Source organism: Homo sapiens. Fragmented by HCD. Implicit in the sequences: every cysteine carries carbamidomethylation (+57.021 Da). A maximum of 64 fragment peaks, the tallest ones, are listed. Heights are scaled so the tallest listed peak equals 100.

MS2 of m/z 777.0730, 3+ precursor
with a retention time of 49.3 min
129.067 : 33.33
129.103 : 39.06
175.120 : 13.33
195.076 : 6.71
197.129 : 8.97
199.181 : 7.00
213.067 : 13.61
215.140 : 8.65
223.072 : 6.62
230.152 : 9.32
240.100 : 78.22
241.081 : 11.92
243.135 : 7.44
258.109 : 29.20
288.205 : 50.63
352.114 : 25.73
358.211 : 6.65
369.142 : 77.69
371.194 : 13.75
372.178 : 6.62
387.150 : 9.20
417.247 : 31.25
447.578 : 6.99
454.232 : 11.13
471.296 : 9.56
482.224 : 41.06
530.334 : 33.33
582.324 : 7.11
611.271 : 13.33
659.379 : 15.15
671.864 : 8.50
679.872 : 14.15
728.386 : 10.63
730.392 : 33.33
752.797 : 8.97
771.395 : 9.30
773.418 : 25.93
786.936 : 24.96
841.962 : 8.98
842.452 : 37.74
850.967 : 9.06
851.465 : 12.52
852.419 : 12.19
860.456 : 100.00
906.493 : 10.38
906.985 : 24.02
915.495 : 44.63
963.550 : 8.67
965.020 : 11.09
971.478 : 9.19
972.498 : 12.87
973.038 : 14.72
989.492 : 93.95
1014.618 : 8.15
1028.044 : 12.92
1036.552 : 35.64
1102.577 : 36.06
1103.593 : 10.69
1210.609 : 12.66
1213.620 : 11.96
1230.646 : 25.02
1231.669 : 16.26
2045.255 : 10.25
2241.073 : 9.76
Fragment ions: 175.120: y1, 288.205: y2, 417.247: y3, 530.334: y4, 659.379: y5, 773.418: y6, 860.456: y7, 989.492: y8, 1102.577: y9, 1230.646: y10, 679.872: y11²⁺, 965.020: y16²⁺, 842.452: b7, 971.478: y8-H2O, 1213.620: y10-NH3, 771.395: precursor-NH3³⁺, 371.194: QLE internal, 372.178: EIE internal
Top candidate: [Acetyl]-TEKLQSIEKQLESNEIEIR
Match confidence: 90%
Runners-up: n/a
Modifications: acetylation on the N-terminus
Elemental formula: C99H169N27O37
Calculated monoisotopic mass: 2328.2173 Da
Precursor mass error: -8.6 ppm
Explained intensity: 39%
From protein: Ras association domain-containing protein 8 (RASSF8, Q8NHQ8)
Protein positions: 174-192
Taxon: Homo sapiens
Precursor neutral mass: 2328.197 Da
Order taken from the database: T1-K3, L4-I7